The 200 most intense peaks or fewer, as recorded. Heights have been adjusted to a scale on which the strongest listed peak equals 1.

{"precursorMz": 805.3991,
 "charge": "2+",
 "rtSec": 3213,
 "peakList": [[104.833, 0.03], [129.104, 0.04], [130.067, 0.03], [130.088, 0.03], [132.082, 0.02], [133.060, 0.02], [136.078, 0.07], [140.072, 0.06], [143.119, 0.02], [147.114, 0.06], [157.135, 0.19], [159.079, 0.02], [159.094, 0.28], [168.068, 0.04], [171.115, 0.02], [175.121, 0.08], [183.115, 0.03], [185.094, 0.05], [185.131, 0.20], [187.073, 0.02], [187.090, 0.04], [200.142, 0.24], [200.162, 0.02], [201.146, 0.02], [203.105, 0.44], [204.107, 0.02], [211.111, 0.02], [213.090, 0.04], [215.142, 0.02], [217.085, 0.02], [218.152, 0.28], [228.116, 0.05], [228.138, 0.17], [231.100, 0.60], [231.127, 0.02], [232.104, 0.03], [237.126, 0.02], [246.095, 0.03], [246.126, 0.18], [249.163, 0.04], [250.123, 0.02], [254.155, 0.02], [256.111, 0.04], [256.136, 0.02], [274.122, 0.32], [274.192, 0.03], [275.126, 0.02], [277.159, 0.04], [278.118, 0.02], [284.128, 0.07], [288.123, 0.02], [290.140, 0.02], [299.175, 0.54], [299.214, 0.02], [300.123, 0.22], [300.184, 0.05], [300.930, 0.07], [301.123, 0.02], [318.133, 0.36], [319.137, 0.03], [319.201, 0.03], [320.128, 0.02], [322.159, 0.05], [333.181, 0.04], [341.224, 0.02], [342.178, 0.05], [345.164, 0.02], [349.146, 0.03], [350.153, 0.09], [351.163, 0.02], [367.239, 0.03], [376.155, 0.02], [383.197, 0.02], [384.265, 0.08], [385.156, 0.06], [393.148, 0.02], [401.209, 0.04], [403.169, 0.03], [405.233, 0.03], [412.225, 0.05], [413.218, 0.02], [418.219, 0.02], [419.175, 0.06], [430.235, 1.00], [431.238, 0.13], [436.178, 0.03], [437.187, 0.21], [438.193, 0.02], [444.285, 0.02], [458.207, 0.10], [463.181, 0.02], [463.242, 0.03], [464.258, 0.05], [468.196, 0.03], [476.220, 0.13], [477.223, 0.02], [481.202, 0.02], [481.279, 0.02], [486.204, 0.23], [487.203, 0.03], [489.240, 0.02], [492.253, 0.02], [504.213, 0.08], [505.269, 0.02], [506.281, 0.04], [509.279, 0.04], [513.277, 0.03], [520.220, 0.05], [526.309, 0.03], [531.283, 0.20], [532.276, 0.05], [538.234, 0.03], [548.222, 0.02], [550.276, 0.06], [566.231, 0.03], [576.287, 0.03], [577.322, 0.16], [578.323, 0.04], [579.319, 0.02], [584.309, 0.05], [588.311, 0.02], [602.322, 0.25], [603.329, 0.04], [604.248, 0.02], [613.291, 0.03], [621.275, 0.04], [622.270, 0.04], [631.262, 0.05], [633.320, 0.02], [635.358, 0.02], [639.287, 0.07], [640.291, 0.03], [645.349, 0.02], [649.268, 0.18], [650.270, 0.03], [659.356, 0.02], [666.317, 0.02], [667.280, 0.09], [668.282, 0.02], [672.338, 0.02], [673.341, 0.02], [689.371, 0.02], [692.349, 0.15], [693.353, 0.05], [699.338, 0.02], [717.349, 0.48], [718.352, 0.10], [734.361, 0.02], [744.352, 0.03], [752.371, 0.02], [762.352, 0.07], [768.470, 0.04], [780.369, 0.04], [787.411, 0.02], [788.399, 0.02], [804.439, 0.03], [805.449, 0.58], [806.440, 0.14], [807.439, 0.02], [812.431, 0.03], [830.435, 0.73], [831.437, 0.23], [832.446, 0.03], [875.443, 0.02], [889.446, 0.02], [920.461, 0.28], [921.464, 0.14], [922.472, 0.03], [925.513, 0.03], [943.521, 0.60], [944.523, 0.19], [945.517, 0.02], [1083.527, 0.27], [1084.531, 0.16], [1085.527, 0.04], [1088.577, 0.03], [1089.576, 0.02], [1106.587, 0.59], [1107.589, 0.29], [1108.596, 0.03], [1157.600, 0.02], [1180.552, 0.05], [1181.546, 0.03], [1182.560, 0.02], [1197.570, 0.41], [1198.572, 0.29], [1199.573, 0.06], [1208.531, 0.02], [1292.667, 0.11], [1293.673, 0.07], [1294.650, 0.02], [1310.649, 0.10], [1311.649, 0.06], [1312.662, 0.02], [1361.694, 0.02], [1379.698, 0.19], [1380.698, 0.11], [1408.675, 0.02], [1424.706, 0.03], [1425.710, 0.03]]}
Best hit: TESWYILDATPDAK
Confidence: confident
PTMs: none
Elemental formula: C73H108N16O25
Calculated monoisotopic mass: 1608.7672 Da
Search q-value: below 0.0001
Observed mass: 1608.784 Da
Peak labels: y4 430.24 | y8 830.44 | b2 231.10 | y9 943.52 | y10 1106.59 | y7 717.35 | a2 203.11 | b3 318.13 | internal-SW 274.12 | y10 isotope 1107.59 | y2 218.15 | imm. W 159.09 | y6 602.32 | y2-H2O 200.14 | b4-H2O 486.20 | y8 isotope 831.44 | b3-H2O 300.12 | internal-SWY 437.19 | y5 531.28 | y9 isotope 944.52 | y12 1379.70 | internal-SW-CO 246.13 | b5-H2O 649.27 | y4 isotope 431.24 | a4 476.22 | y11 1292.67 | y12 isotope 1380.70 | y7 isotope 718.35 | internal-WY 350.15 | b5 667.28 | b4 504.21 | y11 isotope 1293.67 | a5 639.29 | imm. Y 136.08 | b6-H2O 762.35 | internal-PDA 284.13 | y1 147.11 | internal-ESW-H2O 385.16 | internal-SWY-H2O 419.18 | internal-SWYI 550.28 | internal-WY-CO 322.16 | y4-H2O 412.23 | y6-H2O 584.31 | internal-YI-CO 249.16 | b2-H2O 213.09 | y3 333.18 | y1-H2O 129.10 | internal-YI 277.16 | b6 780.37 | y6 isotope 603.33 | internal-LDAT 401.21 | internal-SW-H2O 256.11 | y1-NH3 130.09 | y10-H2O 1088.58 | b5-H2O isotope 650.27 | internal-WYI 463.24 | b2 isotope 232.10 | b3 isotope 319.14 | y8 2nd isotope 832.45 | a5 isotope 640.29 | y10 2nd isotope 1108.60 | y8-H2O 812.43 | b4-H2O isotope 487.20 | y9-H2O 925.51 | y5-H2O 513.28 | internal-ESW 403.17 | internal-ESWY 566.23 | internal-SWY isotope 438.19 | internal-SW isotope 275.13 | a6 752.37 | internal-ES 217.09 | a4 isotope 477.22 | internal-DA 187.07 | y7-H2O 699.34 | internal-YILD 505.27 | b3-H2O isotope 301.12 | b5 isotope 668.28 | b7-H2O 875.44 | internal-DAT 288.12 | y10-H2O isotope 1089.58 | y12-H2O 1361.69 | internal-DA-CO 159.08 | y2-H2O isotope 201.15 | a3 290.14 | a2 isotope 204.11

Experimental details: Sample details: material: bacterial cells; medium: meat simulation medium; time: exponential growth phase. Digest: trypsin. Acquisition details: instrument Q Exactive HF-X, fragmentation HCD.